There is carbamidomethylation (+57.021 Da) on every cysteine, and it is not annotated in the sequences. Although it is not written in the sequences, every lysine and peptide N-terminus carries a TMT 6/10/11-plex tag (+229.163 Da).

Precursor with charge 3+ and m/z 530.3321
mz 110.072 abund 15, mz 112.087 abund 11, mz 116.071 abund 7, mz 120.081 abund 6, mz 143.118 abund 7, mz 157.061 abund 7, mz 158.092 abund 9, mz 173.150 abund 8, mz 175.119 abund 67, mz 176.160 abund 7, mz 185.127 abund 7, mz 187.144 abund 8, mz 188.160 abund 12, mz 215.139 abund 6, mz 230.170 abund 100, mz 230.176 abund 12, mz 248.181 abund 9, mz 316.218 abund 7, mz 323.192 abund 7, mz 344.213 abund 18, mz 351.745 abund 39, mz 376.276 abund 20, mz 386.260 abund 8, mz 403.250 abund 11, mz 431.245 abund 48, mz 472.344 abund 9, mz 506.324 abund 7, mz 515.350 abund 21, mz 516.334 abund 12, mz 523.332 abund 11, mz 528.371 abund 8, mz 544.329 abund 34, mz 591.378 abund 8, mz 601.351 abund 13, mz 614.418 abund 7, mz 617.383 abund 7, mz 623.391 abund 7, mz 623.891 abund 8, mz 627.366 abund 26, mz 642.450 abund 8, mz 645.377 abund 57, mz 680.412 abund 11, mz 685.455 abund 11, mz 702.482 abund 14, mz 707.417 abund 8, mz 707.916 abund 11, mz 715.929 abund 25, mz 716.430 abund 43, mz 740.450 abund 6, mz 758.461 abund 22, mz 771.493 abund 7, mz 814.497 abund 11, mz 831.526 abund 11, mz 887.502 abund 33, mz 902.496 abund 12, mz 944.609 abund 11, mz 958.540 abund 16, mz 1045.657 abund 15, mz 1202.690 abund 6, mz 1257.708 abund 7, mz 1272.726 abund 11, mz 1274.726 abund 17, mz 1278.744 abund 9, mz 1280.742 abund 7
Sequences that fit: {"NSLTLEAVKR": 0.99}
Modifications: only the fixed ones
Chemical formula: C64[13C]8H127N17[15N]2O20
Error: +1.9 ppm
Matched intensity: 66%
Bond coverage: 8 of 9
Protein: Phosphopentomutase (PGM2, Q96G03)
Peak assignments: 175.119 is y1, 702.482 is y4, 351.745 is y4++, 831.526 is y5, 944.609 is y6, 1045.657 is y7, 523.332 is y7++, 623.391 is y9++, 344.213 is b1, 431.245 is b2, 544.329 is b3, 645.377 is b4, 758.461 is b5, 887.502 is b6, 958.540 is b7, 158.092 is y1-NH3, 515.350 is y2-NH3, 614.418 is y3-NH3, 685.455 is y4-NH3, 814.497 is y5-NH3, 627.366 is b4-H2O, 740.450 is b5-H2O, 316.218 is a1, 403.250 is a2, 516.334 is a3, 617.383 is a4, 187.144 is int LT-CO, 215.139 is int LT, 528.371 is int AVK, 112.087 is imm. R-NH3, 230.170 is intact tag, 623.891 is y9++ isotope

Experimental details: The origin of the sample is Homo sapiens. Recorded for this sample: run type: fraction series; material: cells; fraction: 6. Enzyme used for proteolysis: trypsin. The spectra come from Q Exactive HF, and fragmentation was by HCD.